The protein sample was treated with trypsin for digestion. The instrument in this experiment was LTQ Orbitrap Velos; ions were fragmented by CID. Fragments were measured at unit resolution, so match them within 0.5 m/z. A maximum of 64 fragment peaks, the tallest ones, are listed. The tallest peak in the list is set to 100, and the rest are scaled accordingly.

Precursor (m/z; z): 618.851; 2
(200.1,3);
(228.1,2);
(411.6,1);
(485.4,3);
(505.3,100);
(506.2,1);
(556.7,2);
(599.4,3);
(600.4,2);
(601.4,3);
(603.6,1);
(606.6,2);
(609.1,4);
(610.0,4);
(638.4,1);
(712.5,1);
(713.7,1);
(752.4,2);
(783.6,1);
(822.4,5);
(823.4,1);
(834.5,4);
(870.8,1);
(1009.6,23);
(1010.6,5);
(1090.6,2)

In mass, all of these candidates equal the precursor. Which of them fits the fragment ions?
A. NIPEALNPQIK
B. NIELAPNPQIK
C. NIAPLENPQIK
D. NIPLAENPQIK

Answer: A

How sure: 99%
Marked peaks:
485.4	y4
599.4	y5
1009.6	y9
505.3	y9(2+)
228.1	b2
638.4	b6
752.4	b7
1090.6	b10
200.1	a2
610.0	prec-H2O(2+)
1010.6	y9 iso1